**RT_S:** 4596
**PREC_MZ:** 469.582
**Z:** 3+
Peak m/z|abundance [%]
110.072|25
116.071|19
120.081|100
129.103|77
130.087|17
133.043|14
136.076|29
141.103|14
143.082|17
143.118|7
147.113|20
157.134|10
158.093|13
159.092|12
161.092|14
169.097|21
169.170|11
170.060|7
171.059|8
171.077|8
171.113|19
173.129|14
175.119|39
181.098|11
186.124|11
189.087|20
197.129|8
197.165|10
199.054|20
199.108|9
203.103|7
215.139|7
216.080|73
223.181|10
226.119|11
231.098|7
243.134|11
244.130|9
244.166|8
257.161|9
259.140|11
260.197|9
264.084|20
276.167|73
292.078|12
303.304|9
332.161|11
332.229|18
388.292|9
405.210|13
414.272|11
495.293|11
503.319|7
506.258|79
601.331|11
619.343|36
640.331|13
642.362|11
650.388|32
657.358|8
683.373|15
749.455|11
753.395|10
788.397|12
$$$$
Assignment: KTALENMLTETR
Reliability: firm, 99%
Calculated monoisotopic mass: 1405.7235 Da
Explained intensity: 26%
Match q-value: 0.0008
From protein: Keratin, type I cytoskeletal 23 (Krt23, Q99PS0)
Location: 308-319
Labelled peaks:
175.119 y1
276.167 y2
405.210 y3
506.258 y4
619.343 y5
414.272 b4
657.358 b6
788.397 b7
158.093 y1-NH3
259.140 y2-NH3
601.331 y5-H2O
640.331 b6-NH3

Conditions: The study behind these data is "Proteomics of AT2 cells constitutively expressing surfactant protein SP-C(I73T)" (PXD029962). Sample organism: Mus musculus. The sample: strain: C57BL/6J; material: isolated lung alveolar type 2 cells; genotype: Sftpc I73T knock-in with Emc3 deletion in AT2 cells (I73T/CreERT;Emc3 flox/flox). Peptides were generated by digestion with trypsin. Measured on Q Exactive HF (HCD).